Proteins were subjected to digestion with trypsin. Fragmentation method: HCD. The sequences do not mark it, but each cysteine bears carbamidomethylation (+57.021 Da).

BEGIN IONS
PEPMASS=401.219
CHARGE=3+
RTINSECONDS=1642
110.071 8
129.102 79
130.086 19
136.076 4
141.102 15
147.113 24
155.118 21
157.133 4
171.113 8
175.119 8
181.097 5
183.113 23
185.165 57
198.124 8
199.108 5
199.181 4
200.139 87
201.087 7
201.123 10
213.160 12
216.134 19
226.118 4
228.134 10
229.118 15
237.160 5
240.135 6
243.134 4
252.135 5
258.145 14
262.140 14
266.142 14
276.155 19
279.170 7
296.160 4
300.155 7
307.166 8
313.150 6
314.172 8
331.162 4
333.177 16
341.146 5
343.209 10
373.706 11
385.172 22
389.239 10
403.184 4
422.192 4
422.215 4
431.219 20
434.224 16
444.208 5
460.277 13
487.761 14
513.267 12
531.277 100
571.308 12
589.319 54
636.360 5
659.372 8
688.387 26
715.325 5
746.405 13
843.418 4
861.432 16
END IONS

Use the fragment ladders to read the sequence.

At charge 3+, a precursor m/z of 401.219 gives a neutral mass of 1200.635 Da.

y ladder from the C-terminus, baseline water + proton = 19.018:
y1 147.113: +128.095 = K
y2 262.140: +115.027 = perhaps D
y3 333.177: +71.037 = A
y4 434.224: +101.047 = T
y5 531.277: +97.053 = P
y6 659.372: +128.095 = K
y7 746.405: +87.033 = S
y8 861.432: +115.027 = D
From the final y ion to the whole peptide (MH+): 340.21 = a stretch that the mass alone does not identify

Result: [340.21]DSKPTA[115.027]K, incomplete where a mass is shown.

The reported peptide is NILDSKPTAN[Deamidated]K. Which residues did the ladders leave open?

340.21 = NIL (calculated 340.211)
115.027 = N[Deamidated] (calculated 115.027)
Peptide mass: 1200.635 Da (calculated).

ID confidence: 0.99
Fragment annotation:
y(5)	531.28
a(2)	200.14
y(1)-H2O	129.10
y(1)	147.11
internal-PTAN[Deamidated]	385.17
y(8)++	431.22
y(1)-NH3	130.09
internal-SK	216.13
y(8)	861.43
y(3)	333.18
y(4)	434.22
internal-LD	229.12
y(2)	262.14
y(9)++	487.76
y(5)++	266.14
y(7)	746.41
y(5)-H2O	513.27
y(7)++	373.71
b(2)	228.13
internal-LD-CO	201.12
y(6)	659.37
internal-PT-CO	171.11
internal-SK-H2O	198.12
internal-DSK-H2O	313.15
internal-PT	199.11
internal-PT-H2O	181.10
y(8)-H2O	843.42
y(8)-H2O++	422.22
internal-DSK	331.16